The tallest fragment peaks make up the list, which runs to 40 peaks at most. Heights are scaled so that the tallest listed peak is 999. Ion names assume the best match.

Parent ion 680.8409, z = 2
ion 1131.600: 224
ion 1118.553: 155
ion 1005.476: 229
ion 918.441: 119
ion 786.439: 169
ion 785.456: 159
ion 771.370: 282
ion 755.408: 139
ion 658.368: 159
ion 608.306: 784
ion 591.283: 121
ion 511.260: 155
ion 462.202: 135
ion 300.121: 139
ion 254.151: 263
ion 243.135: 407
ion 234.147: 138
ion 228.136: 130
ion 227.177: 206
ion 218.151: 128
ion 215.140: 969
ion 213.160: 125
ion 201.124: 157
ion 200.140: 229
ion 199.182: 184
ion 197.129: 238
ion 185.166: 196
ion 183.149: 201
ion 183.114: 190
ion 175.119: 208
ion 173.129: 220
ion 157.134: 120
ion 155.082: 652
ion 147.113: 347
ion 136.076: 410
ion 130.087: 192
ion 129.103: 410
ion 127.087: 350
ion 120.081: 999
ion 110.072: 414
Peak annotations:
  147.113 y1 +K
  608.306 y5
  771.370 y6 +Y
  918.441 y7 +F
  1005.476 y8 +S
  1118.553 y9 +L
  243.135 b2 +EI
  129.103 y1-H2O
  130.087 y1-NH3
  591.283 y5-NH3
  215.140 a2
  173.129 int(LS-CO)
  183.114 int(LS-H2O)
  199.182 int(IL-CO)
  201.124 int(LS)
  227.177 int(IL)
  462.202 int(YPSN)
  511.260 int(LSFY)
  120.081 imm F
  136.076 imm Y
Proposed peptides:
1. EILSFYPSNYK - 99%
Molecular formula: C65H93N13O19 | Calculated monoisotopic mass: 1359.6711 Da | Precursor error: -2.8 ppm | Cleavages seen: 6 of 10 | Order taken from the database: E1-I2, P7-Y10

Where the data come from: Proteins were cut into peptides with trypsin. The spectra were recorded with HCD fragmentation.